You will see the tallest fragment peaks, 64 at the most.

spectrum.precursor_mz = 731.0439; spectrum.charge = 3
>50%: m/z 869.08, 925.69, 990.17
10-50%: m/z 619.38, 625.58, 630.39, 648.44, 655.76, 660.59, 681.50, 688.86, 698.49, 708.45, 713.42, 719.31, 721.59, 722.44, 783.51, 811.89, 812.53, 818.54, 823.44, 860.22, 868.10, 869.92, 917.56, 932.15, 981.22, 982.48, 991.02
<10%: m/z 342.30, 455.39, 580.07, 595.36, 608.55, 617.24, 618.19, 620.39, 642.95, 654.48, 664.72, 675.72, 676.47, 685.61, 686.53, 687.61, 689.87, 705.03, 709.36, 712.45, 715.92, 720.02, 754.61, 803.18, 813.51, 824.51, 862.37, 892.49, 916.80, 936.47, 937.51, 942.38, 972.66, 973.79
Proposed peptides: {"GAVTKVEQEPSEIDLYREK": 0.99}
Formula: C95H155N25O34 | Share of listed intensity explained: 20% | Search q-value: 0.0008 | Observed mass: 2190.110 Da
Assigned peaks: 595.36 -> y(4)+, 708.45 -> y(5)+, 823.44 -> y(6)+, 936.47 -> y(7)+, 625.58 -> y(10)++, 818.54 -> y(13)++, 868.10 -> y(14)++, 932.15 -> y(15)++, 982.48 -> y(16)++, 942.38 -> b(9)+, 619.38 -> b(12)-H2O++, 709.36 -> y(5)+ isotope, 824.51 -> y(6)+ isotope

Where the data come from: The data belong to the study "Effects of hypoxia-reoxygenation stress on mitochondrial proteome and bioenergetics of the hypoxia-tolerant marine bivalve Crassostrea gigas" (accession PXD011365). Sample organism: Magallana gigas. Experimental condition: material: gill mitochondria; extract: phosphoprotein-enriched mitochondrial proteins. Cleaved with trypsin. Fragment m/z values are accurate only to about 0.5.